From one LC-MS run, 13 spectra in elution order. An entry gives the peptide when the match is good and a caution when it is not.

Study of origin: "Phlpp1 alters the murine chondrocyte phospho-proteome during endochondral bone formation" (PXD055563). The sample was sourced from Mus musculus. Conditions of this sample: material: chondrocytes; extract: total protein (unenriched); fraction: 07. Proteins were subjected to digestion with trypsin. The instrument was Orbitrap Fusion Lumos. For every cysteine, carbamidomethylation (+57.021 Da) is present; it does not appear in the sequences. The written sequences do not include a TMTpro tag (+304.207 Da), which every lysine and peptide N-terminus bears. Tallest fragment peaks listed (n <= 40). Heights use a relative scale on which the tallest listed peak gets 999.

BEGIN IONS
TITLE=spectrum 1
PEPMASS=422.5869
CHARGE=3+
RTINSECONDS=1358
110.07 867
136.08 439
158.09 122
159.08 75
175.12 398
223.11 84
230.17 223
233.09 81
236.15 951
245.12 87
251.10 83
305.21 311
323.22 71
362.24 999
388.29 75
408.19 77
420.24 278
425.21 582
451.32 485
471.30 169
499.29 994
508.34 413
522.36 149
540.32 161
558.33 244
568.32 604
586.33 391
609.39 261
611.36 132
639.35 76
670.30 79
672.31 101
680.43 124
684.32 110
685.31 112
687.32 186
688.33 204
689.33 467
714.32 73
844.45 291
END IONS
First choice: GHSATGK
ID confidence: 0.99
Fragment annotation: 362.24 is b1 | 499.29 is b2 | 110.07 is H immonium | 568.32 is b3-H2O | 451.32 is y1 | 508.34 is y2 | 586.33 is b3 | 305.21 is tag ion | 609.39 is y3 | 558.33 is a3 | 471.30 is a2 | 680.43 is y4 | 639.35 is b4-H2O | 159.08 is int. SA

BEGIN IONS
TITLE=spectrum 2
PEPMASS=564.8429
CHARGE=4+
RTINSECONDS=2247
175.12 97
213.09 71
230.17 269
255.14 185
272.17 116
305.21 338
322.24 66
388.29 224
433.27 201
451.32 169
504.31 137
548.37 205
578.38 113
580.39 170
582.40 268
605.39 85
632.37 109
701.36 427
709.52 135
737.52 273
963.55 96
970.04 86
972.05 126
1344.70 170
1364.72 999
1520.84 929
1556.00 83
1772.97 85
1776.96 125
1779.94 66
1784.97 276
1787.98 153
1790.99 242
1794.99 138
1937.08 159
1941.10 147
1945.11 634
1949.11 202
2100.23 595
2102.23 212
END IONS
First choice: KPTSTKPSSSAPR
ID confidence: 0.90
Fragment annotation: 701.36 is y7 | 305.21 is tag ion | 737.52 is b1 | 255.14 is y2-NH3 | 709.52 is a1 | 272.17 is y2 | 175.12 is y1 | 1556.00 is b6

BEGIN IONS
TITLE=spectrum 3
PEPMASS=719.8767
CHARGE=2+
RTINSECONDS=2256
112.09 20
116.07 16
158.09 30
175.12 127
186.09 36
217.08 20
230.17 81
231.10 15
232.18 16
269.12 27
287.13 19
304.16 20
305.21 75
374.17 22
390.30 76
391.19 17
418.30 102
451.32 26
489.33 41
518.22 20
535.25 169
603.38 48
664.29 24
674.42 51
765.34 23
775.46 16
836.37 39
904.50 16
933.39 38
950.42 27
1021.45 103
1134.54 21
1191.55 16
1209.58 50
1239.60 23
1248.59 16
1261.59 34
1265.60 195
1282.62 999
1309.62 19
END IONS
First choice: IANATEGSSER
ID confidence: 0.99
Fragment annotation: 535.25 is y5 | 175.12 is y1 | 1021.45 is y10 | 418.30 is b1 | 390.30 is a1 | 305.21 is tag ion | 674.42 is b4 | 603.38 is b3 | 489.33 is b2 | 836.37 is y8 | 933.39 is y9-NH3 | 158.09 is y1-NH3 | 950.42 is y9 | 664.29 is y6 | 765.34 is y7 | 374.17 is y3-NH3 | 518.22 is y5-NH3 | 112.09 is R-NH3 immonium | 304.16 is y2 | 287.13 is y2-NH3 | 391.19 is y3 | 775.46 is b5 | 904.50 is b6

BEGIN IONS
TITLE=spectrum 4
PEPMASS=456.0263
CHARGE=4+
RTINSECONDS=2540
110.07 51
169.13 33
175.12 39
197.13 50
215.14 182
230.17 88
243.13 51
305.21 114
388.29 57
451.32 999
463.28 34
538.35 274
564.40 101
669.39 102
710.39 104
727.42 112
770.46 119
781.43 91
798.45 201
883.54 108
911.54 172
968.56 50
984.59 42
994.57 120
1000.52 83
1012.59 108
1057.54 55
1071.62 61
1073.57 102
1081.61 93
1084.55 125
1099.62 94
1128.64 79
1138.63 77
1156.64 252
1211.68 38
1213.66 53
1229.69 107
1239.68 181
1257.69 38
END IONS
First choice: REHALTSGTIK
ID confidence: 0.99
Fragment annotation: 451.32 is y1 | 1156.64 is b8 | 798.45 is b4 | 215.14 is int. LT | 1239.68 is b9-H2O | 911.54 is b5 | 994.57 is b6-H2O | 770.46 is a4 | 305.21 is tag ion | 727.42 is b3 | 1012.59 is b6 | 883.54 is a5 | 1229.69 is a9 | 710.39 is b3-NH3 | 564.40 is y2 | 1099.62 is b7 | 1081.61 is b7-H2O | 781.43 is b4-NH3 | 1128.64 is a8 | 1138.63 is b8-H2O | 1071.62 is a7 | 110.07 is H immonium | 197.13 is int. LT-H2O | 984.59 is a6 | 1257.69 is b9

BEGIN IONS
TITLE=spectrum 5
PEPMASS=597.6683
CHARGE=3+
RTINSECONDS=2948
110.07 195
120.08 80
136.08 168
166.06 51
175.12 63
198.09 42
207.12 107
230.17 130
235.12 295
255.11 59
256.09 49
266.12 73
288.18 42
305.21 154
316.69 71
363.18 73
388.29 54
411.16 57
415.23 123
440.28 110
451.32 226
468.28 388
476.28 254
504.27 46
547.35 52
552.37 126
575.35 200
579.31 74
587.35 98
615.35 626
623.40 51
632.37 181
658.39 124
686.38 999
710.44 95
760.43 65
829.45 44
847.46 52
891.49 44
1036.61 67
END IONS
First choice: GNVGQSAYSATK
ID confidence: 0.99
Fragment annotation: 615.35 is b4-NH3 | 476.28 is b2 | 451.32 is y1 | 575.35 is b3 | 632.37 is b4 | 136.08 is Y immonium | 305.21 is tag ion | 552.37 is y2 | 710.44 is y4 | 760.43 is b5 | 847.46 is b6 | 547.35 is a3 | 623.40 is y3 | 829.45 is b6-H2O

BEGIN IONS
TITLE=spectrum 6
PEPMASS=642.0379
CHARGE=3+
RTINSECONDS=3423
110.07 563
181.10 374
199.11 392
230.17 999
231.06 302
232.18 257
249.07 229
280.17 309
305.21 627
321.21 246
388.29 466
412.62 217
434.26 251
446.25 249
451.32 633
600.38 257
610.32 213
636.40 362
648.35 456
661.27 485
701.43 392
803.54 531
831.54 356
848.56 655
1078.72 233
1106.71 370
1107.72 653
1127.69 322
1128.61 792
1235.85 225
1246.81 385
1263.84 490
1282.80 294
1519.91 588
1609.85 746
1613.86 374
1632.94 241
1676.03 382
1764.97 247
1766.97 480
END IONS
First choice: RGVTIKPTVDDD
ID confidence: 0.90
Fragment annotation: 305.21 is tag ion | 803.54 is a5 | 1263.84 is b6 | 661.27 is y6 | 701.43 is b4-NH3 | 1246.81 is b6-NH3 | 1676.03 is b10 | 831.54 is b5 | 231.06 is y2-H2O | 600.38 is b3-NH3 | 249.07 is y2 | 1235.85 is a6

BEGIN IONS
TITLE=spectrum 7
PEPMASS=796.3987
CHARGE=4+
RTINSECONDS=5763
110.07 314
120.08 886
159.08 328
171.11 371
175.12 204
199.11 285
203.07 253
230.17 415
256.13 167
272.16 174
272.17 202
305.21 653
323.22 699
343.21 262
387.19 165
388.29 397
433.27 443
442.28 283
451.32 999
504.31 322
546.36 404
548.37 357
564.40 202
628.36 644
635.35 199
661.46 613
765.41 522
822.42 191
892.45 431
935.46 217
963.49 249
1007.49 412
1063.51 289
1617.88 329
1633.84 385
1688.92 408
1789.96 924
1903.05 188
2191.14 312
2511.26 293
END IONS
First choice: TGLDSPTGFDSSDITANSFTVHWVAPR
ID confidence: 0.60
Fragment annotation: 120.08 is F immonium | 305.21 is tag ion | 628.36 is y5 | 765.41 is y6 | 548.37 is a3 | 110.07 is H immonium | 442.28 is y4 | 343.21 is y3 | 935.46 is y17-H2O++ | 175.12 is y1 | 272.17 is y2 | 256.13 is int. PTG

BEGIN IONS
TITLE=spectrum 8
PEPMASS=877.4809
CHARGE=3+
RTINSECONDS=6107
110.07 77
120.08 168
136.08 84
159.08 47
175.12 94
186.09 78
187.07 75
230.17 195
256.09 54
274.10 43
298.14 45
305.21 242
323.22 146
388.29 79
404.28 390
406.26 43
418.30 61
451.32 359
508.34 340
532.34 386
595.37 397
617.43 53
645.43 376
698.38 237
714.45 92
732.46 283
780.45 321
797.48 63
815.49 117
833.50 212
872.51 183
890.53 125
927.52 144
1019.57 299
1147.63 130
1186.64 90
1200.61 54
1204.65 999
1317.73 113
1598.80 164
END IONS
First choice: VQLSTGEQGIIDSAFGQSGK
ID confidence: 0.99
Fragment annotation: 1204.65 is b9 | 595.37 is y3 | 404.28 is b1 | 532.34 is b2 | 645.43 is b3 | 451.32 is y1 | 508.34 is y2 | 780.45 is y5 | 1019.57 is b7 | 732.46 is b4 | 305.21 is tag ion | 833.50 is b5 | 872.51 is b6-H2O | 120.08 is F immonium | 927.52 is y6 | 1147.63 is b8 | 890.53 is b6 | 815.49 is b5-H2O | 1317.73 is b10 | 714.45 is b4-H2O | 1186.64 is b9-H2O | 186.09 is int. QG | 187.07 is int. GE | 1200.61 is y9 | 256.09 is int. DSA-H2O | 617.43 is a3 | 159.08 is int. TG | 274.10 is int. DSA

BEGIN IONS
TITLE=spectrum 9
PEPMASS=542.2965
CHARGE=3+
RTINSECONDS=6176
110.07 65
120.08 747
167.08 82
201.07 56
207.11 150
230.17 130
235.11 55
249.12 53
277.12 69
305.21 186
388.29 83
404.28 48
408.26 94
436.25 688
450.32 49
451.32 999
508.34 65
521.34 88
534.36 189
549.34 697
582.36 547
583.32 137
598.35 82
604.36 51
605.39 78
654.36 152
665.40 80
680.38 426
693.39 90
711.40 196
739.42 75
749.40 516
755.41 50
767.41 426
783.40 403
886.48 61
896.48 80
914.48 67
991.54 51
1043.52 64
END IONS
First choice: MIMSFEMK
ID confidence: 0.99
Fragment annotation: 451.32 is y1 | 120.08 is F immonium | 549.34 is b2 | 436.25 is b1 | 582.36 is y2 | 749.40 is b4-H2O | 680.38 is b3 | 767.41 is b4 | 711.40 is y3 | 305.21 is tag ion | 207.11 is int. SF-CO | 408.26 is a1 | 693.39 is y3-H2O | 521.34 is a2 | 896.48 is b5-H2O | 739.42 is a4 | 277.12 is int. FE | 914.48 is b5 | 1043.52 is b6 | 886.48 is a5 | 235.11 is int. SF | 249.12 is int. FE-CO

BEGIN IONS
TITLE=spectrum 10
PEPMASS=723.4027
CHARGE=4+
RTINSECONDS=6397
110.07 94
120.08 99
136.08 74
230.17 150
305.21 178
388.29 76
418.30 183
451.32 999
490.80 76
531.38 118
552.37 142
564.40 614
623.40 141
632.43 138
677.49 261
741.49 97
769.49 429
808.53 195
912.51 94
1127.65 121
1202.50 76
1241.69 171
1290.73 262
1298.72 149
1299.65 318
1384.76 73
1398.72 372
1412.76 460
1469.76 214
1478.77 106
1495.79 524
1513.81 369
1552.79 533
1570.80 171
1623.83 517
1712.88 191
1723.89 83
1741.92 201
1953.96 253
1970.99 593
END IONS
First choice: VEHEISEGNVATAAAAALASAATK
ID confidence: 0.90
Fragment annotation: 451.32 is y1 | 1552.79 is b12-H2O | 1623.83 is b13-H2O | 1398.72 is b10 | 1299.65 is b9 | 1469.76 is b11 | 1712.88 is b14 | 305.21 is tag ion | 1570.80 is b12 | 552.37 is y2 | 623.40 is y3 | 110.07 is H immonium | 912.51 is b5

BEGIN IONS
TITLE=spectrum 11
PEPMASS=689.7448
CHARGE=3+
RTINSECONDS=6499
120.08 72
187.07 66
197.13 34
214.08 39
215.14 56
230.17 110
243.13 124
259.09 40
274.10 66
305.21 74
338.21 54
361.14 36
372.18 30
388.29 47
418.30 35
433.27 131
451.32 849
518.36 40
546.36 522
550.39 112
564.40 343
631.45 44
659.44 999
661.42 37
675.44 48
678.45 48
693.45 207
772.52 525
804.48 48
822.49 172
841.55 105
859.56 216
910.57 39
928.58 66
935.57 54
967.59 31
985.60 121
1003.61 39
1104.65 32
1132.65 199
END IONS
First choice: GALLLSSGELEELK
ID confidence: 0.99
Fragment annotation: 659.44 is b4 | 451.32 is y1 | 772.52 is b5 | 546.36 is b3 | 564.40 is y2 | 859.56 is b6 | 693.45 is y3 | 1132.65 is b9 | 822.49 is y4 | 433.27 is b2 | 243.13 is int. EL | 985.60 is b8-H2O | 841.55 is b6-H2O | 305.21 is tag ion | 274.10 is int. SGE | 928.58 is b7-H2O | 187.07 is int. GE | 215.14 is int. EL-CO | 935.57 is y5 | 804.48 is y4-H2O | 675.44 is y3-H2O | 631.45 is a4 | 518.36 is a3 | 259.09 is int. EE | 1003.61 is b8 | 361.14 is int. SSGE | 1104.65 is a9 | 372.18 is int. ELE

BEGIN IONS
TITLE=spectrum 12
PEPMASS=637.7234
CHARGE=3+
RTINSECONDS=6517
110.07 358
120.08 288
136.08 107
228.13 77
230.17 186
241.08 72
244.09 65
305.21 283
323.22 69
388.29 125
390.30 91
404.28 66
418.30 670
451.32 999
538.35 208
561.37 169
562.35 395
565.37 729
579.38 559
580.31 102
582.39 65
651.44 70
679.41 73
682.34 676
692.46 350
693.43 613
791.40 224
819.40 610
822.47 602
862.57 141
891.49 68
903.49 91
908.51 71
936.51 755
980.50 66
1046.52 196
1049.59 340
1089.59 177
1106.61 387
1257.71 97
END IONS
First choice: LFQENLGLLQK
ID confidence: 0.99
Fragment annotation: 451.32 is y1 | 936.51 is b5 | 565.37 is b2 | 418.30 is b1 | 693.43 is b3 | 822.47 is b4 | 579.38 is y2 | 562.35 is y2-NH3 | 1106.61 is b7 | 692.46 is y3 | 1049.59 is b6 | 120.08 is F immonium | 305.21 is tag ion | 1089.59 is b7-NH3 | 561.37 is y2-H2O | 862.57 is y5 | 390.30 is a1 | 228.13 is int. NL | 908.51 is a5 | 244.09 is int. EN

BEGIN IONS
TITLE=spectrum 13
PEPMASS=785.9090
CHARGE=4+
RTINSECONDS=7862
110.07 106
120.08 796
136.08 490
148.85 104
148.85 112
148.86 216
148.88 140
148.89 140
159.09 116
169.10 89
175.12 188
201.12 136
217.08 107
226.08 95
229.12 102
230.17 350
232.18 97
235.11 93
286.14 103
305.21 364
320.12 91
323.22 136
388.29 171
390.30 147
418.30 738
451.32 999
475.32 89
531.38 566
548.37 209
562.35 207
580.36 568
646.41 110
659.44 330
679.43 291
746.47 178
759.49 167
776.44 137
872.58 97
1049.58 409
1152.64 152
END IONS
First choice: ILQSSSEVGYDAMLGDFVNMVEK
ID confidence: 0.90
Fragment annotation: 451.32 is y1 | 120.08 is F immonium | 418.30 is b1 | 580.36 is y2 | 531.38 is b2 | 136.08 is Y immonium | 1049.58 is b7 | 305.21 is tag ion | 659.44 is b3 | 679.43 is y3 | 562.35 is y2-H2O | 746.47 is b4 | 1152.64 is y7-H2O | 390.30 is a1 | 201.12 is int. EV-CO | 217.08 is int. SE | 286.14 is int. EVG | 229.12 is int. EV | 320.12 is int. GDF